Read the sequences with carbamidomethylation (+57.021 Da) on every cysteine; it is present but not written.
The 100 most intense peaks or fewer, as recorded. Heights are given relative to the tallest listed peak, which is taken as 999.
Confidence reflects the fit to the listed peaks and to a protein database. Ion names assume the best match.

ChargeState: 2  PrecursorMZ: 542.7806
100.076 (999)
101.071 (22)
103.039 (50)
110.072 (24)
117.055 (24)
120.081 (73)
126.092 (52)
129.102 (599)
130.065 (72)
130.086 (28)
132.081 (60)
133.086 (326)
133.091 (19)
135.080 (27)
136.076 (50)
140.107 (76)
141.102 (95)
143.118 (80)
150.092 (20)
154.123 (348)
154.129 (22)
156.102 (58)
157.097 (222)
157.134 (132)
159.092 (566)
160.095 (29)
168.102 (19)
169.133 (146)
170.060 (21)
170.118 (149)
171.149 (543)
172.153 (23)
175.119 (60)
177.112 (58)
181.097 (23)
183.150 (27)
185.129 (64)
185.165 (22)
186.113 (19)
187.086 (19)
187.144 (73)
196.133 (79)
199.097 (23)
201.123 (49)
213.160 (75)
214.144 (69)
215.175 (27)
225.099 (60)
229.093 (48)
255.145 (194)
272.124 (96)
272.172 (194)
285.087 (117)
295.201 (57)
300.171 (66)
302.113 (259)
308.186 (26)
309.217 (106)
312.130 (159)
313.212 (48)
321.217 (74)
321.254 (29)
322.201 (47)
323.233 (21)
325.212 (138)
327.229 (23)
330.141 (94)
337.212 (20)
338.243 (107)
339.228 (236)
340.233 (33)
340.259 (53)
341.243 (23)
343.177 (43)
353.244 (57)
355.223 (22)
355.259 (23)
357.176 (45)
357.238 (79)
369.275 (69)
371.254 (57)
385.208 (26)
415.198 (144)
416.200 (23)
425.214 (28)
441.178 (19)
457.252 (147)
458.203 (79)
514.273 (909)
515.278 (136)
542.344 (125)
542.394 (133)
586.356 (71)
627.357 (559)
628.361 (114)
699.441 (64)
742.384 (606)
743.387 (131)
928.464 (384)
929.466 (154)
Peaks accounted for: 514.273 -> y5, 742.384 -> y7, 129.102 -> a1, 159.092 -> imm W, 627.357 -> y6, 928.464 -> y8, 157.097 -> b1, 272.172 -> y2, 255.145 -> y2-NH3, 929.466 -> y8 M+1, 457.252 -> y4, 415.198 -> internal WDI, 515.278 -> y5 M+1, 743.387 -> y7 M+1, 628.361 -> y6 M+1, 458.203 -> b3, 175.119 -> y1, 343.177 -> b2, 160.095 -> imm W M+1, 416.200 -> internal WDI M+1, 101.071 -> imm Q
Peptide matches:
1. (+43.01)-LWDIGGQPR: low
2. (+43.01)-IWDIGGQPR: low

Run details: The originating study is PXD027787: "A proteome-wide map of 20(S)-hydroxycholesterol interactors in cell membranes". The sample was obtained from Mus musculus. Sample details: strain: NIH3T3; material: cell lysate; extract: biotinylated 20(S)-hydroxycholesterol probe pulldown. Peptides were produced with trypsin as the protease. Fragmentation mode: HCD.